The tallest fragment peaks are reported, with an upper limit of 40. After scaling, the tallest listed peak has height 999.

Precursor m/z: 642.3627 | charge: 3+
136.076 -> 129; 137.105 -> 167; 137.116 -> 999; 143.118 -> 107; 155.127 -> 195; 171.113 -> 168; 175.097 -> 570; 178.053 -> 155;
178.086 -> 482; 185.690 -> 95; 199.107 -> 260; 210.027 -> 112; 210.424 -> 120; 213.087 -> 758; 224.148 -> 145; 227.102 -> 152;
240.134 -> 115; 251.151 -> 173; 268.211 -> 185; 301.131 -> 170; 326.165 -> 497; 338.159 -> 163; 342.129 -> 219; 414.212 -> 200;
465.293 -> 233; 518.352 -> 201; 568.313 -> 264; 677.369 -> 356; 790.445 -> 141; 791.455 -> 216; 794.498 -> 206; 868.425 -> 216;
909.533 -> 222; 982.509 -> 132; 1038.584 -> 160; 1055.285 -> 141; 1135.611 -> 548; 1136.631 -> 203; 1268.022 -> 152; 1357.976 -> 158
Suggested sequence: SK(+8)GLAPDLPEDLYHLIK(+8)
Assignment confidence: confident, 99%
Intensity explained: 45%
Bonds covered: 10 of 16
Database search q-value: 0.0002
From protein: Small ribosomal subunit protein uS15 (RPS13, P62277)
Taxon: Homo sapiens
Precursor neutral mass: 1924.066 Da
Peaks accounted for:
- y1-H2O, 137.116
- y9, 1135.611
- b7, 677.369
- y9^2, 568.313
- b5, 465.293
- y7, 909.533
- internal PED, 342.129
- y6, 794.498
- y4, 518.352
- internal LYH, 414.212
- y1, 155.127
- y2, 268.211
- y8, 1038.584
- b2, 224.148
- b8, 790.445
- imm(Y), 136.076

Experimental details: This one is from Homo sapiens. The study identifies proteins bound to the translation initiation factor eIF4A1 in HEK293 cells. Lysates from unlabelled naive cells and heavy-labelled cells expressing SBP-tagged eIF4A1 were subjected to streptavidin pulldown and pooled for a single SILAC LC-MS/MS analysis. Digest: trypsin. The data come from Q Exactive.